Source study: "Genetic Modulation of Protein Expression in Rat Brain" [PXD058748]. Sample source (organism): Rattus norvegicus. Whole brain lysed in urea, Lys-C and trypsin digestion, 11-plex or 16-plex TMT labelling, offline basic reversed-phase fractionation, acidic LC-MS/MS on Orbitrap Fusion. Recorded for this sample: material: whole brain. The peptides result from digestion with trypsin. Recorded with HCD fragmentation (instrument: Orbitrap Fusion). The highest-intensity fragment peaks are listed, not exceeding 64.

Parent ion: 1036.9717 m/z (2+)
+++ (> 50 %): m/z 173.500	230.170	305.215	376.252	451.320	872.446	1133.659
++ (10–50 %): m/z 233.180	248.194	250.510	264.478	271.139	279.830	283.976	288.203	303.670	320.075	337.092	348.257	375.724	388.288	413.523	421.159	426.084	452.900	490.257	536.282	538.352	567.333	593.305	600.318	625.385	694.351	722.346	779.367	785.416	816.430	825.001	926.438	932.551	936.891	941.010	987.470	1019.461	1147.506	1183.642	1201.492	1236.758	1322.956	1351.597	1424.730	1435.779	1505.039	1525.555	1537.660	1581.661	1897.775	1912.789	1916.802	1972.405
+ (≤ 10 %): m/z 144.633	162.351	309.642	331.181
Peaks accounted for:
y1 +K(tmtpro)	451.320
y2 +S	538.352
y3 +S	625.385
y4 +C(cam)	785.416
y5 +S	872.446
y6 +D	987.470
y7 +C(cam)	1147.506
y9 +GF	1351.597
y11 +GE	1537.660
b1 +(tmtpro)-A	376.252
b2 +C(cam)	536.282
b3 +G	593.305
b4 +E	722.346
b5 +G	779.367
b6 +F	926.438
b8 +C(cam)D	1201.492
a1	348.257
a4	694.351
intact tag	305.215
Best hit: (tmtpro)-AC(cam)GEGFC(cam)DSC(cam)SSK(tmtpro)
Certainty: 0.99
Calculated mass: 2071.9258 Da
Matched intensity: 46%
Cleavages seen: 12 of 12
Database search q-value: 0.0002
Protein match: Zinc finger FYVE domain-containing protein 1 (Zfyve1, D4A3T4)
Residues: 622-634
Species: Rattus norvegicus
Observed mass: 2071.929 Da
Order not fixed by the main ion series: none